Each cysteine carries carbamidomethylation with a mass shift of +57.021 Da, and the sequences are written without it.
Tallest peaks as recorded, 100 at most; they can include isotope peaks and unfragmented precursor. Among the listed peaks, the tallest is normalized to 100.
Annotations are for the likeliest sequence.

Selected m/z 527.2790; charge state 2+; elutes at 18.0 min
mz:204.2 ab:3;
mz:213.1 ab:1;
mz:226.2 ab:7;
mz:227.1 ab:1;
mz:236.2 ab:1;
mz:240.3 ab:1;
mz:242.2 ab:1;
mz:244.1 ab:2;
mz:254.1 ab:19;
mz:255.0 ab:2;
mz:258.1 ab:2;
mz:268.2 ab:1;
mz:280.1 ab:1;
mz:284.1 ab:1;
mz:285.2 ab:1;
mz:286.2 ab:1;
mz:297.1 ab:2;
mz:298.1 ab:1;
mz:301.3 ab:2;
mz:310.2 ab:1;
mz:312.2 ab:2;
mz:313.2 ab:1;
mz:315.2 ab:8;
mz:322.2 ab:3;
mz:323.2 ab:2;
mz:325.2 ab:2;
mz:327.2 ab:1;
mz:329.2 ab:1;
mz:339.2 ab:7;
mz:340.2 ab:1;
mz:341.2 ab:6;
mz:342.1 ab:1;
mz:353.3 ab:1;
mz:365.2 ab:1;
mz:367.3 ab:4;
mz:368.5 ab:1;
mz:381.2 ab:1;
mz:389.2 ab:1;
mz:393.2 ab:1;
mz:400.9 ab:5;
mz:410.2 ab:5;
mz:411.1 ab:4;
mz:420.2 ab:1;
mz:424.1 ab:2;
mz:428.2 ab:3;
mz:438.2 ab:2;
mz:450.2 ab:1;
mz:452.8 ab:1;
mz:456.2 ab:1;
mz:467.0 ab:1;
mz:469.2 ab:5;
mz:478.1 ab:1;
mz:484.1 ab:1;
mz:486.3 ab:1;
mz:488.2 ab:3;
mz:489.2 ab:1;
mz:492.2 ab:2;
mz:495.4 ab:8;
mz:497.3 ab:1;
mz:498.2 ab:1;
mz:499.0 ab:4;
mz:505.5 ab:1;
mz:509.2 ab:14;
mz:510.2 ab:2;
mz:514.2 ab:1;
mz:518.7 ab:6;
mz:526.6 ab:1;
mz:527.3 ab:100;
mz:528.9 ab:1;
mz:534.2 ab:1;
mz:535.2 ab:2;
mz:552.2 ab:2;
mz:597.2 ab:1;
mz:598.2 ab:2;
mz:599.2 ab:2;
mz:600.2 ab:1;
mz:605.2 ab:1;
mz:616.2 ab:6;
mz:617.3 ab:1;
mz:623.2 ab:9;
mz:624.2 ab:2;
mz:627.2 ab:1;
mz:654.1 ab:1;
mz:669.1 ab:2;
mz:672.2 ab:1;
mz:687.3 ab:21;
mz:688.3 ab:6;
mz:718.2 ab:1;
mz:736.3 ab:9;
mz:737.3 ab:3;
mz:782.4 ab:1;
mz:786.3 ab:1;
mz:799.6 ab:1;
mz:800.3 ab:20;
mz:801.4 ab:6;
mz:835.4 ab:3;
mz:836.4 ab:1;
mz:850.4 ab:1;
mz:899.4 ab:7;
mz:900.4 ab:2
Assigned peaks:
ion	m/z
y2+	204.2
y3+	341.2
y4+	488.2
y5+	616.2
y6+	687.3
y7+	800.3
y7++	400.9
y8+	899.4
b3+	254.1
b4+	367.3
b5+	438.2
b8+	850.4
y5-NH3+	599.2
b3-H2O+	236.2
b5-H2O+	420.2
a3+	226.2
a5+	410.2
y4+ isotope	489.2
y5-NH3+ isotope	600.2
y5+ isotope	617.3
y6+ isotope	688.3
y7+ isotope	801.4
y8+ isotope	900.4
Rank 1: GPVLAQM(ox)HGK
Confidence: 99%
Not ruled out: n/a
Mods: oxidation on M7
Chemical formula: C45H76N14O13S
Explained intensity: 34%
Bonds covered: 7 of 9
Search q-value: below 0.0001
Measured neutral mass: 1052.543 Da
Residues whose order the peaks leave open: G1-P2, G9-K10

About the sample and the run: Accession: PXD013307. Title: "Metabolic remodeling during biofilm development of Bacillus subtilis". The specimen is from Bacillus subtilis subsp. subtilis NCIB 3610 = ATCC 6051 = DSM 10. Conditions of this sample: strain: NCIB 3610; material: pellicle biofilm cells; time: 28 h. The protease used was trypsin. Peptide fragmentation: HCD. Fragment m/z values are accurate only to about 0.5.